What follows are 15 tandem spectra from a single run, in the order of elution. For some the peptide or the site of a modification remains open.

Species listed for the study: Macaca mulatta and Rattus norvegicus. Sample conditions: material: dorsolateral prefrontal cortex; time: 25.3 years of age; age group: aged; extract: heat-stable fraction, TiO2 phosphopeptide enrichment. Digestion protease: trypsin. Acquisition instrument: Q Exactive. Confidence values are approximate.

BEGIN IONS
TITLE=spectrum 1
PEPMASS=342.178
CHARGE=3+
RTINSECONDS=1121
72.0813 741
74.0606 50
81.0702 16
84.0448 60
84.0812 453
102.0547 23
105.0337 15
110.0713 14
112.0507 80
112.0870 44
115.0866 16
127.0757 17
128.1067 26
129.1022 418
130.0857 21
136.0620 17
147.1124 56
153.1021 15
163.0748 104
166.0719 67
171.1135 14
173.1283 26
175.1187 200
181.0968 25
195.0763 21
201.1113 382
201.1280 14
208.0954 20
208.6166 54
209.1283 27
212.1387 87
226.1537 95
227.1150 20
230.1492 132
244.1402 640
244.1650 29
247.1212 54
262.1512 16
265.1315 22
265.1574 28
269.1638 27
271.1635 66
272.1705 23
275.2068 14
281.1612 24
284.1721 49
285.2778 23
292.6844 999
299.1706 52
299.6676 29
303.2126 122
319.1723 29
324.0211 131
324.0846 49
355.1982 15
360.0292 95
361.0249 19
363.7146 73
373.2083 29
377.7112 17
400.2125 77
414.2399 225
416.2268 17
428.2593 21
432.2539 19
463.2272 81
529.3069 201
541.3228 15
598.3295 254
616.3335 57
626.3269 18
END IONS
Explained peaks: none
Proposed sequence: unknown
Observed mass: 1023.512 Da

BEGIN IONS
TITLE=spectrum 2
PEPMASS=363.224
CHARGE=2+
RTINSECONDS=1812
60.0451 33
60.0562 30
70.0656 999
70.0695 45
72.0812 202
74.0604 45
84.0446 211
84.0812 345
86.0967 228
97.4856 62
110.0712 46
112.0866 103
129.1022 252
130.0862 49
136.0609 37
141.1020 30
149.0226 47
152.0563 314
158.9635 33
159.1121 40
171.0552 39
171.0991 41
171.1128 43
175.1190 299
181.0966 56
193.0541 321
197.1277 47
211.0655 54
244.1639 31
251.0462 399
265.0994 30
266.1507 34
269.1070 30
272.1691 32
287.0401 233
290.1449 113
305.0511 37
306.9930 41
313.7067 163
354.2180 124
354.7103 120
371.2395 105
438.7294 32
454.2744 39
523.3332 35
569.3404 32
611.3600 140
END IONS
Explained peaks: y1-H2O 129.1022, y1-NH3 130.0862, precursor-H2O^2 354.2180, precursor-NH3^2 354.7103, immonium K-NH3 84.0812, immonium H 110.0712
Proposed sequence: KAGKHGK
Certainty: 40%
Competing matches: none
Observed mass: 724.433 Da

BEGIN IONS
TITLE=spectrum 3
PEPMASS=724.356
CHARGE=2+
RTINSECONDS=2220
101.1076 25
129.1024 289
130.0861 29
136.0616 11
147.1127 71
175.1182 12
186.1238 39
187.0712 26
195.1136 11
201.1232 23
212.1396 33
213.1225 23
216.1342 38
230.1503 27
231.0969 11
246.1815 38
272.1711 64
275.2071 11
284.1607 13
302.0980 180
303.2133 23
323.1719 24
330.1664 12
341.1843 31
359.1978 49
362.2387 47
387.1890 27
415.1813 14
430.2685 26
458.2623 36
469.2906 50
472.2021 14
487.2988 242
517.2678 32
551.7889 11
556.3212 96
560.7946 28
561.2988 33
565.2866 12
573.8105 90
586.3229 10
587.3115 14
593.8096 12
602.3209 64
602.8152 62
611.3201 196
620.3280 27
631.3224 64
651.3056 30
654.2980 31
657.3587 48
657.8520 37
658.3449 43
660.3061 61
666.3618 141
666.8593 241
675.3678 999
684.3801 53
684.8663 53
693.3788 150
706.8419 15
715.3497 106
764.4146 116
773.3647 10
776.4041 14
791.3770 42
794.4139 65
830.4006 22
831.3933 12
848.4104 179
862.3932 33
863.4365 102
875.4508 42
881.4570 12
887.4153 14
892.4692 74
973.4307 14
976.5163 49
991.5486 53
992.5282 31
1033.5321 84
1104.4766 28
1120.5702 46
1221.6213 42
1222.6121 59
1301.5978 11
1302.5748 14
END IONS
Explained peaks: none
Proposed sequence: unknown
Observed mass: 1446.697 Da

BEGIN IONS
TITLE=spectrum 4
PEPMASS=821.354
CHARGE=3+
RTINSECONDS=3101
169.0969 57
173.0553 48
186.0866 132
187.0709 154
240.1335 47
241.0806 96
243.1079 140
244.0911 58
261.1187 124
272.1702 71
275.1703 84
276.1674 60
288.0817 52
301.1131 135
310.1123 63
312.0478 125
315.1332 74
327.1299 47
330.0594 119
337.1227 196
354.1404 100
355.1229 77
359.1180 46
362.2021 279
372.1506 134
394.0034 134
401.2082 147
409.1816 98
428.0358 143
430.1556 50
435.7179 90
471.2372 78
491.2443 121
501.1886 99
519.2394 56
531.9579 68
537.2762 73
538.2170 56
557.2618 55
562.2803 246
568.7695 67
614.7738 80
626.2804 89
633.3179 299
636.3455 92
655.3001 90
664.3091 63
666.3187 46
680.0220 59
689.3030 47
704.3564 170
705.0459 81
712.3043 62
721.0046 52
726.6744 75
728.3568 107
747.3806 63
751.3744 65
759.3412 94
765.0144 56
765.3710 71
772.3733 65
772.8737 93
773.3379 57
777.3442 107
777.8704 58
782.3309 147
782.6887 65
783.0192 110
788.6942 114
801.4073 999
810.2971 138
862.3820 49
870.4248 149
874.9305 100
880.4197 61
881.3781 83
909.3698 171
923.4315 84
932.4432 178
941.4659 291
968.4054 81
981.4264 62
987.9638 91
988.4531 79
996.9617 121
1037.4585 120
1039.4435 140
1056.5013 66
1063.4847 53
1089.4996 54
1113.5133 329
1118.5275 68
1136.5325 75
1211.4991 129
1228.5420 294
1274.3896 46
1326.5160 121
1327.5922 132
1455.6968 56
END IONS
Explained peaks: none
Proposed sequence: unassigned
Observed mass: 2461.040 Da

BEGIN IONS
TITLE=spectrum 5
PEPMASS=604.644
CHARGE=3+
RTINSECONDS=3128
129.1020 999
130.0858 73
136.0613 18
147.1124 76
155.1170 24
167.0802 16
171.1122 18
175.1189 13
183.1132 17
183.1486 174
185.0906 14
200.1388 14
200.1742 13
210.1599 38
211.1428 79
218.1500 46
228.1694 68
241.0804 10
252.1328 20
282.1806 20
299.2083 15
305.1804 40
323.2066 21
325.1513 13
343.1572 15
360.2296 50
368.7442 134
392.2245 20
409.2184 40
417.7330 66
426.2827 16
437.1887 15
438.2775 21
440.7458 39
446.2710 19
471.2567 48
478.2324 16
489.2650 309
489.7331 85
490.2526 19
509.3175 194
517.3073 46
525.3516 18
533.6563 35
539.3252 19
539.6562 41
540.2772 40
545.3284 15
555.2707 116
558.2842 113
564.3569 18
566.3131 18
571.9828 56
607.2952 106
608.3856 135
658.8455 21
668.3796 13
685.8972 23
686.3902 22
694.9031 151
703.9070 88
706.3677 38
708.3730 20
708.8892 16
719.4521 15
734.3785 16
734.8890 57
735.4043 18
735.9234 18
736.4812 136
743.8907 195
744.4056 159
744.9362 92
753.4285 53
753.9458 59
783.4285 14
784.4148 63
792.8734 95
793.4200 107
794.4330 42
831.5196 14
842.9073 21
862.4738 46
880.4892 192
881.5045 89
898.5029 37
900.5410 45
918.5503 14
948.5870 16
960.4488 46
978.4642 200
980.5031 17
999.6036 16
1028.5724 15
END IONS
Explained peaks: none
Proposed sequence: unknown
Observed mass: 1810.910 Da

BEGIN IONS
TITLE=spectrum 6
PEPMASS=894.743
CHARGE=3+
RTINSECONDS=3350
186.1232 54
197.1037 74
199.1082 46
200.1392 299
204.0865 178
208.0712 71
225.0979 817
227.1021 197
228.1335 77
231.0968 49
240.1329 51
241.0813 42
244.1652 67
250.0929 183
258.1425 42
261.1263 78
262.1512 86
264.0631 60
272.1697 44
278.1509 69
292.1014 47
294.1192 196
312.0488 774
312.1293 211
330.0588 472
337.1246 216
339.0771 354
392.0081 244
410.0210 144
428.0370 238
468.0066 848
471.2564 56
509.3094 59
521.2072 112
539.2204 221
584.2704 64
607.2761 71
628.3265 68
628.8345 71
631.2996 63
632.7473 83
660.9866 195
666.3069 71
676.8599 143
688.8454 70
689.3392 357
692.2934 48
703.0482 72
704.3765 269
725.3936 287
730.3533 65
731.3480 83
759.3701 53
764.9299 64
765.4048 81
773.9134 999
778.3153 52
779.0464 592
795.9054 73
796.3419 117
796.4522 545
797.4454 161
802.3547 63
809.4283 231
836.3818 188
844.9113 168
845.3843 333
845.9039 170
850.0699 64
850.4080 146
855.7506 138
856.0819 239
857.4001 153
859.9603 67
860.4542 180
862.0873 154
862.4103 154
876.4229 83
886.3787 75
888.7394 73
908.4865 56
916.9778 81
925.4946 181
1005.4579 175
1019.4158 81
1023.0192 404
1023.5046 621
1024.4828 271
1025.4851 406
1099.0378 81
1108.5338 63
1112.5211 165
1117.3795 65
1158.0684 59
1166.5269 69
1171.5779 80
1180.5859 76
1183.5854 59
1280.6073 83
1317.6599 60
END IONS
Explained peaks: none
Proposed sequence: unidentified
Observed mass: 2681.207 Da

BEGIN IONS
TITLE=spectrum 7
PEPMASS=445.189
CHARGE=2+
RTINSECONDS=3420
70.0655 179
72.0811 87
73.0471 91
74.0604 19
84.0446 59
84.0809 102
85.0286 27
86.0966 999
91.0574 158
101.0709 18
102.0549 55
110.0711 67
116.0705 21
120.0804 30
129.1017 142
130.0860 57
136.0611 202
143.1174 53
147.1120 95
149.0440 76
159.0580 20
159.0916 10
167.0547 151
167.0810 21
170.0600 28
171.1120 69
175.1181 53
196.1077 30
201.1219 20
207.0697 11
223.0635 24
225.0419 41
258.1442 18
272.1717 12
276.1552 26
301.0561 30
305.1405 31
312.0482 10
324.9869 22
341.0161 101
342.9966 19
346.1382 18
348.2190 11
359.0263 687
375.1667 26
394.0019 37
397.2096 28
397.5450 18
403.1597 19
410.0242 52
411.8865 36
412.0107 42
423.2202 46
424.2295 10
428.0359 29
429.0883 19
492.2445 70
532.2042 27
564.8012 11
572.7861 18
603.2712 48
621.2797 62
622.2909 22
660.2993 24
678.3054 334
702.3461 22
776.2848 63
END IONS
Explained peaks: y1 +K 147.1120, y2 +E 276.1552, y3 +F 423.2202, y6 +GES[Phospho] 776.2848, b2 +LG 171.1120, y1-H2O 129.1017, y1-NH3 130.0860, y2-H2O 258.1442, y4-H3PO4 492.2445, y5-H3PO4 621.2797, y6-H3PO4 678.3054, a2 143.1174, immonium E-H2O 84.0446, immonium K-NH3 84.0809, immonium L/I 86.0966, immonium E 102.0549, immonium F 120.0804
Proposed sequence: LGES[Phospho]FEK
Certainty: 95%
Competing matches: none
Observed mass: 888.363 Da
Order taken from the database: E3-S4

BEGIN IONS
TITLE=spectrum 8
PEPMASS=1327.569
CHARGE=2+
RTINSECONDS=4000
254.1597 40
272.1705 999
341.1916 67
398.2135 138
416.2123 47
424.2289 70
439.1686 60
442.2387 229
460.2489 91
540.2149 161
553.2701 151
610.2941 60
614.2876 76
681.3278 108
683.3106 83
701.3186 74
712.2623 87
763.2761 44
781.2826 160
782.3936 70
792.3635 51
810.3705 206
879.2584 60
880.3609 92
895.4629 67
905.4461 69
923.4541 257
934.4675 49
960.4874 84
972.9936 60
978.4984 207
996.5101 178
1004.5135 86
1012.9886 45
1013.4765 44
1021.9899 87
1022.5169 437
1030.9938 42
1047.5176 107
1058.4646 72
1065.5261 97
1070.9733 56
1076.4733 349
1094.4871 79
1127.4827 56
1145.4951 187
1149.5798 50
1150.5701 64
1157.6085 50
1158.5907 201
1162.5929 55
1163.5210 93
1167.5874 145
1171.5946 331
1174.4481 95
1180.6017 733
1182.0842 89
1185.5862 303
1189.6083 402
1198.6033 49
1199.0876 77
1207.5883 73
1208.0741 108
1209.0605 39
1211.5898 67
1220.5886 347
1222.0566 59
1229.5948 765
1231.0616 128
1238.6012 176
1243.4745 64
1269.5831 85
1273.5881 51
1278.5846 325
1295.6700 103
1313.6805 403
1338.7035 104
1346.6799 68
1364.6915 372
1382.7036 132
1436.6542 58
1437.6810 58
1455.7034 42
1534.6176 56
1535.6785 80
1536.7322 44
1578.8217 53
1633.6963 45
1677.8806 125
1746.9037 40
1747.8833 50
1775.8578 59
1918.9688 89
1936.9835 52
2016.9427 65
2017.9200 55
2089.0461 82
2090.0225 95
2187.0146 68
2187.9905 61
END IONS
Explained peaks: none
Proposed sequence: none found
Observed mass: 2653.123 Da

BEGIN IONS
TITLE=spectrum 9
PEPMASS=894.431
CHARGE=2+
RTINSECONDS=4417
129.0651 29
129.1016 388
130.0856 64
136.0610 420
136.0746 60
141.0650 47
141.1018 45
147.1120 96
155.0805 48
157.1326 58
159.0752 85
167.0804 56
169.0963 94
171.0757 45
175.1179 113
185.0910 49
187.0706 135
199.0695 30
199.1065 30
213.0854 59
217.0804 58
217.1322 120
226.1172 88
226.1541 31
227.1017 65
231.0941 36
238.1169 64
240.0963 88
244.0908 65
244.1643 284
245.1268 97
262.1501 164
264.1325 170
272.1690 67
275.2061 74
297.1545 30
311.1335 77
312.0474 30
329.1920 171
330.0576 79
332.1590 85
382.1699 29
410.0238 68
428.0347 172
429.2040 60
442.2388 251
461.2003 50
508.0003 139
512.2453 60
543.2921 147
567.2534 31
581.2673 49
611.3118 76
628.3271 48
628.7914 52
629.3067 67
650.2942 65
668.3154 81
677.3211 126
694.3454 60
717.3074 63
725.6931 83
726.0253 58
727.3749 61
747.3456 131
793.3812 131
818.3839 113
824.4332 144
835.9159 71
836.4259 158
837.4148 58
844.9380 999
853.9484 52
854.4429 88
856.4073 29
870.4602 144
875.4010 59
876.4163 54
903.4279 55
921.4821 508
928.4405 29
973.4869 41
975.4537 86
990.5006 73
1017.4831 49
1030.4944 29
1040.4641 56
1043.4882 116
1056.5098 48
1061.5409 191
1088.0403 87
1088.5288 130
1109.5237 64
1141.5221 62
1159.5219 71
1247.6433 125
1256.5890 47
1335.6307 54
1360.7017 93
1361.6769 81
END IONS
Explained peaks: y1 +K 147.1120, y2 +P 244.1643, y5 +PAM 543.2921, y7 +PS 727.3749, y8 +P 824.4332, y9 +P 921.4821, y11 +AS[Phospho] 1159.5219, y1-H2O 129.1016, y1-NH3 130.0856, y2-H2O 226.1541, y10-H3PO4 990.5006, y11-H3PO4 1061.5409, y13-H3PO4 1247.6433, y15-H3PO4 1361.6769, b7-H2O 512.2453, b8-H2O 611.3118, a2 157.1326
Proposed sequence: ALSGGGSVAS[Phospho]PPPSPAMPK
Certainty: 90%
Competing matches: none
Observed mass: 1786.847 Da
Order taken from the database: A1-V8, A9-S10, P13-S14, P15-M17

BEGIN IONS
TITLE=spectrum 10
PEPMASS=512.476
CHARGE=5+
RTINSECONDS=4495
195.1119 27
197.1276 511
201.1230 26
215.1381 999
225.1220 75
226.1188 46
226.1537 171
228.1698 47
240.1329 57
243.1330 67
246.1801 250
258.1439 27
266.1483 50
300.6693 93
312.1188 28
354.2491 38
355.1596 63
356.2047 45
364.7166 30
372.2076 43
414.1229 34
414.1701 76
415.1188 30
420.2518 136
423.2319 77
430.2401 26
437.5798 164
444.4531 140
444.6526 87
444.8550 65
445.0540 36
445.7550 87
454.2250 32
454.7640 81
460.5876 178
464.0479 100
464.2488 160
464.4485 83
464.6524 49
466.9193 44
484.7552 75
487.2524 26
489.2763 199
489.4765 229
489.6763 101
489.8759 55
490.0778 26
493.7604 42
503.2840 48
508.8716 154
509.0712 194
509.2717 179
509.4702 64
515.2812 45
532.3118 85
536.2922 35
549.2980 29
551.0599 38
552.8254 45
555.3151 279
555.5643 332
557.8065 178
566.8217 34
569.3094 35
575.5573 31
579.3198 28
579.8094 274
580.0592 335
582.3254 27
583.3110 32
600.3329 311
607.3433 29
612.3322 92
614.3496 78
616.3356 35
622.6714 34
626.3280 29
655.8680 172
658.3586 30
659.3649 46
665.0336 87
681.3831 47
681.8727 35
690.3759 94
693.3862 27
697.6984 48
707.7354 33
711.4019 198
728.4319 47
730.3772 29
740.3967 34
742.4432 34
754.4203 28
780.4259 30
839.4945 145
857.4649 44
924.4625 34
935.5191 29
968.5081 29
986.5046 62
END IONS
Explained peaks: none
Proposed sequence: no confident match
Observed mass: 2557.344 Da

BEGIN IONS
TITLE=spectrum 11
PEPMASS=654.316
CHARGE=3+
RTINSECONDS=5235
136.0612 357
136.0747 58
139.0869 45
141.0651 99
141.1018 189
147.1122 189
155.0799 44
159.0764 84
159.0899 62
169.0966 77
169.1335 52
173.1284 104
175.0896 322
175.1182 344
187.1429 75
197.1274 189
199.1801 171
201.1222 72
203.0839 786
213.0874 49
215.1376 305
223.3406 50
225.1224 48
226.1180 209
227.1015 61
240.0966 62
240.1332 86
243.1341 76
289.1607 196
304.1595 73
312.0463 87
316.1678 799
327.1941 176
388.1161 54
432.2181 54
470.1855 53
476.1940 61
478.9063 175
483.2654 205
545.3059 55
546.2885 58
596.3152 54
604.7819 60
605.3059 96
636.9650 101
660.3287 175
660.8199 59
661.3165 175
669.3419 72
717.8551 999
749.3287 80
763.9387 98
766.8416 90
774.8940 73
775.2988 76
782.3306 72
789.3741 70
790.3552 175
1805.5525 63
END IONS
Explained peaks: none
Proposed sequence: unknown
Observed mass: 1959.926 Da

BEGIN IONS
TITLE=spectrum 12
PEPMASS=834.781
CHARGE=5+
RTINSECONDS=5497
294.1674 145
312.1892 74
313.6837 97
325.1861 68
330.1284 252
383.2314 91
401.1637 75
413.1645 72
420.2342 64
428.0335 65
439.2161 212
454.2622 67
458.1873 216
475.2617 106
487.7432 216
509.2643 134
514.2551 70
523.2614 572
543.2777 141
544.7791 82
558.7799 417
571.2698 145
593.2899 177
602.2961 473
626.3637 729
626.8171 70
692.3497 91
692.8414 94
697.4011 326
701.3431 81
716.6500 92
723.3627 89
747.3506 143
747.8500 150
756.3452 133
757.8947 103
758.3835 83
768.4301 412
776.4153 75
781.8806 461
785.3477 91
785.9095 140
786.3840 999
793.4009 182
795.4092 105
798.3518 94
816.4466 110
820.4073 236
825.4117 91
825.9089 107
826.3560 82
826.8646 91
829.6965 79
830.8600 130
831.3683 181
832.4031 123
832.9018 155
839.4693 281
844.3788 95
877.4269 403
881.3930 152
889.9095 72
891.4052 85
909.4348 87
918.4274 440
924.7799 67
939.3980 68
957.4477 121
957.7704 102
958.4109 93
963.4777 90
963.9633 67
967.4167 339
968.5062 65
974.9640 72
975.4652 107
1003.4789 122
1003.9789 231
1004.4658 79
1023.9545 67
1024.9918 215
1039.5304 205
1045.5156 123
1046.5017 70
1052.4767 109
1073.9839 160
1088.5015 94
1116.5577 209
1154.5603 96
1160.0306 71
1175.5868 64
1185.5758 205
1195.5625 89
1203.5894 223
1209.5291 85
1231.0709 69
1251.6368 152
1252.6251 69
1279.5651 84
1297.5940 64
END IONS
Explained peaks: none
Proposed sequence: unassigned
Observed mass: 4168.869 Da

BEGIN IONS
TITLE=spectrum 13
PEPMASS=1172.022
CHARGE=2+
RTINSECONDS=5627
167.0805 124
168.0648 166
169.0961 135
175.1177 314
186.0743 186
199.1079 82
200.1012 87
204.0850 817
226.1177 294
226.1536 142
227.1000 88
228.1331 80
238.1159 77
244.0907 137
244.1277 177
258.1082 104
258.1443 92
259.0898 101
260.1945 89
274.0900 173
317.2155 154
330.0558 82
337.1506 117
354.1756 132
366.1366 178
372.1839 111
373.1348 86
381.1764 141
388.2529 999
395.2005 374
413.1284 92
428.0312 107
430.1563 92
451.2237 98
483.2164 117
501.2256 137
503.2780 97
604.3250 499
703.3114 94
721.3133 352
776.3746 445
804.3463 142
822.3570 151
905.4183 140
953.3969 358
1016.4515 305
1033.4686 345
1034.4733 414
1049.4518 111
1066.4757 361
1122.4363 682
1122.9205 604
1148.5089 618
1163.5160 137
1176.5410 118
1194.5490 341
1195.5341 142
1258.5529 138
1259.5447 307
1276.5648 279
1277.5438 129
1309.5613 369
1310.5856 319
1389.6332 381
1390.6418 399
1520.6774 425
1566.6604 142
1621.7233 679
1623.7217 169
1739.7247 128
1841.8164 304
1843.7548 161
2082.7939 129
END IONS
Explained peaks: y2 +LK 260.1945, y3 +G 317.2155, y4 +A 388.2529, y5 +D 503.2780, y6 +T 604.3250, y8 +GD 776.3746, y9 +E 905.4183, y10 +Q 1033.4686, y11 +D 1148.5089, y12 +Q 1276.5648, y13 +L 1389.6332, y14 +M 1520.6774, y15 +T 1621.7233, y17 +GY 1841.8164, b2 +KD 244.1277, b3 +Q 372.1839, b4 +E 501.2256, b6 +GY 721.3133, b7 +T 822.3570, b8 +M 953.3969, b9 +L 1066.4757, b10 +Q 1194.5490, b11 +D 1309.5613, b13 +QE 1566.6604, y10-NH3 1016.4515, y12-H2O 1258.5529, y12-NH3 1259.5447, b2-H2O 226.1177, b2-NH3 227.1000, b3-H2O 354.1756, b4-H2O 483.2164, b7-H2O 804.3463, b9-NH3 1049.4518, b10-H2O 1176.5410, DQ internal 244.0907, QE internal 258.1082, DQE internal 373.1348, DQEG internal 430.1563, y10 13C 1034.4733, y13 13C 1390.6418
Proposed sequence: KDQEGYTMLQDQEGDTDAGLK with an M+1 precursor
Certainty: 90%
Competing matches: none
Observed mass: 2342.029 Da (M+1 peak)
Order taken from the database: K1-D2, G5-Y6, G14-D15, L20-K21

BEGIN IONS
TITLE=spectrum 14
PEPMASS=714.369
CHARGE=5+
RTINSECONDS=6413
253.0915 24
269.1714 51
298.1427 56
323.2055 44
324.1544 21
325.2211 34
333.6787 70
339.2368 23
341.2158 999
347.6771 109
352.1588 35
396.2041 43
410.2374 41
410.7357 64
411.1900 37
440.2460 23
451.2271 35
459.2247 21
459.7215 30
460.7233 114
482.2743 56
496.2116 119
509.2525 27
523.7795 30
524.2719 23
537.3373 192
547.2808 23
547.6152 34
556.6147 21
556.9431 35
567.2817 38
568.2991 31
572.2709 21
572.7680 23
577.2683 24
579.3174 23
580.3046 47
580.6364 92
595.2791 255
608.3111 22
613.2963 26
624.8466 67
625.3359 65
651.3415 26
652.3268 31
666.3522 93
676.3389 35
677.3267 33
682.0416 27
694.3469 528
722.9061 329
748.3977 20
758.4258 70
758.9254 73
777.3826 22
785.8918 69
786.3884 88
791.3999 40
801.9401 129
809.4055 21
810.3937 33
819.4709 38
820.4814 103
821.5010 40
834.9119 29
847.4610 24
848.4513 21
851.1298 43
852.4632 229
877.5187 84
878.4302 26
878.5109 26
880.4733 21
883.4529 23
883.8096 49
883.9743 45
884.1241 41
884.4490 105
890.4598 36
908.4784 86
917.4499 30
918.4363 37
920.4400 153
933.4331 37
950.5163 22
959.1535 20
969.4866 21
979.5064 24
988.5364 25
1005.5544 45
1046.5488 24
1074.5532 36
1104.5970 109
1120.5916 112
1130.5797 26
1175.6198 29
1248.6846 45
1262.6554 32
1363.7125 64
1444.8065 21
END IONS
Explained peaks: none
Proposed sequence: not identified
Observed mass: 3566.809 Da

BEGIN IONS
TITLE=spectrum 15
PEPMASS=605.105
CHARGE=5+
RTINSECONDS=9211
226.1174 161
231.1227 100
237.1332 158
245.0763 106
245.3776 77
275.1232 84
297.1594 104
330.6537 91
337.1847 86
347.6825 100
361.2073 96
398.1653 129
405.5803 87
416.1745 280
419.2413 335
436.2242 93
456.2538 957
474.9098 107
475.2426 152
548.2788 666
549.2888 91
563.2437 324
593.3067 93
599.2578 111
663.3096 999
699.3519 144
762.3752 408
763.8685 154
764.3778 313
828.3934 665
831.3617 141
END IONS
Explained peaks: none
Proposed sequence: unassigned
Observed mass: 3020.489 Da